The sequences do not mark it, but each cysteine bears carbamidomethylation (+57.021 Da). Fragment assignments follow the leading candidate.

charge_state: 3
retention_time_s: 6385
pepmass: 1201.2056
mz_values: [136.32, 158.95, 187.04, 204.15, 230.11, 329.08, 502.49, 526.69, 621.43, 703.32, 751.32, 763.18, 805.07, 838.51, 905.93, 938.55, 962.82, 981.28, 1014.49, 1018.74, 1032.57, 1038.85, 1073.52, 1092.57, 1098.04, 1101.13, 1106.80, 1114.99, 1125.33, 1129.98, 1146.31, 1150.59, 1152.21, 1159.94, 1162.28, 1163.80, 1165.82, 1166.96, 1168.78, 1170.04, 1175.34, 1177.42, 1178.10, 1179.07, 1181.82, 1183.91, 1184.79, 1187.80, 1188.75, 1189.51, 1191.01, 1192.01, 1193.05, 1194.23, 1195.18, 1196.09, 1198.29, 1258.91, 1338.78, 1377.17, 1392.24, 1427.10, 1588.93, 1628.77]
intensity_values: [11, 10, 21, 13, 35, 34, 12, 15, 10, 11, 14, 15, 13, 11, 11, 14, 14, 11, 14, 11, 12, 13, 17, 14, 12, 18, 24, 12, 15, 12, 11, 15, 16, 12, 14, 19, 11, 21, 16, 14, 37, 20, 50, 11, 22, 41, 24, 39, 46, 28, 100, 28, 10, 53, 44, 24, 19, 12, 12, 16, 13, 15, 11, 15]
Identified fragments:
y2 +GK: 204.15
y8: 938.55
y21++: 1258.91
b1 +(carb)-W: 230.11
b2 +V: 329.08
b5 +YQM: 751.32
b16++: 1032.57
y2-NH3: 187.04
imm. Y: 136.32
imm. W: 158.95
Assignment: (carb)-WVYQMTPHDEWDFDGINEMILTDQKFDGK
Reliability: 0.40
Precursor neutral mass: 3600.595 Da

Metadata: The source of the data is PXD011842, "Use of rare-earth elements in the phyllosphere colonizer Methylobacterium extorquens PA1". Sampled organism(s): Methylorubrum extorquens PA1. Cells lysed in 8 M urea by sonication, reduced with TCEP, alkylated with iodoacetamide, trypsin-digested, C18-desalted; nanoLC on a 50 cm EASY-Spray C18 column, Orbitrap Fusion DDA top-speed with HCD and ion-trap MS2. Recorded for this sample: strain: PA1; material: bacterial cells; setting: in planta (Arabidopsis thaliana phyllosphere). Digested with trypsin. Instrument and fragmentation method: Orbitrap Fusion, HCD. MS2 resolution: low (0.5 m/z tolerance).